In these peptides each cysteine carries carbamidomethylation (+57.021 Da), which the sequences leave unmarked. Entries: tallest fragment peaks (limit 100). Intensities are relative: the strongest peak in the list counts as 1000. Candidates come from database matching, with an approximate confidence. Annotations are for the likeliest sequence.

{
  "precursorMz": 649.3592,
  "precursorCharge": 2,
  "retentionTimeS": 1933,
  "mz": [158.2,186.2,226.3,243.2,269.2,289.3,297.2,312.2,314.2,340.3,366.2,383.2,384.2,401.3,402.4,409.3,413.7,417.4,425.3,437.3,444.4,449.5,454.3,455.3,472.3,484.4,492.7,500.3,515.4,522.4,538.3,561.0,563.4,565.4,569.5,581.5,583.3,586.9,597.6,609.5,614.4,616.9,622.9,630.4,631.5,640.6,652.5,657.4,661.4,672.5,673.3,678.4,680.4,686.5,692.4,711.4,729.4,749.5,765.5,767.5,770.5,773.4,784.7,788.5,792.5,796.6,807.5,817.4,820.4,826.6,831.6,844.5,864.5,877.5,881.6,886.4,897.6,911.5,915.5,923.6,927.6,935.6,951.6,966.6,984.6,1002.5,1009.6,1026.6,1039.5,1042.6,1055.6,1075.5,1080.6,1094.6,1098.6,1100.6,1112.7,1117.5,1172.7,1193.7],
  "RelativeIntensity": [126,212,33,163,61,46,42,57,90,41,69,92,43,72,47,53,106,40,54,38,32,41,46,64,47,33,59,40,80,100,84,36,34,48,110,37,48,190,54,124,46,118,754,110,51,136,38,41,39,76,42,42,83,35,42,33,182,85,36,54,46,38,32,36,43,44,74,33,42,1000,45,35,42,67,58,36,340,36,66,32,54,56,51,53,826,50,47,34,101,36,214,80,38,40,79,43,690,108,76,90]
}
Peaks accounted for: y3 +AAK at 289.3 | y5 +LL at 515.4 | y6 +D at 630.4 | y7 +V at 729.4 | y8 +P at 826.6 | y8++ at 413.7 | y9 +A at 897.6 | y10 +S at 984.6 | y11 +A at 1055.6 | y12 +G at 1112.7 | b2 +NA at 186.2 | b3 +G at 243.2 | b4 +A at 314.2 | b5 +S at 401.3 | b6 +A at 472.3 | b11 at 1009.6 | b12 +A at 1080.6 | y10-H2O at 966.6 | y12-H2O at 1094.6 | b4-NH3 at 297.2 | b5-H2O at 383.2 | b6-H2O at 454.3 | b6-NH3 at 455.3 | b9-H2O at 765.5 | a2 at 158.2 | parent-H2O++ at 640.6 | y6 M+1 at 631.5
Best hit: NAGASAPVDLLAAK - 0.99
Modifications: none | Formula: C56H96N16O19 | Mass error: +0.1 ppm | Matched intensity: 51% | Bond coverage: 10 of 13 | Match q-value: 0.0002 | Measured neutral mass: 1296.704 Da

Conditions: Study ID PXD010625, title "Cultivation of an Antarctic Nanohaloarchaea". Sample conditions: run type: fraction series; organism: Candidatus Nanohaloarchaeum antarcticus with Halorubrum lacusprofundi (enrichment co-culture); material: cells (whole cell protein extract); extract: SDS-PAGE gel slice, in-gel trypsin digest; fraction: gel slice below 52 kDa. The digesting enzyme was trypsin. The mass spectrometer was Orbitrap Fusion Lumos. Fragment tolerance: 0.5 m/z.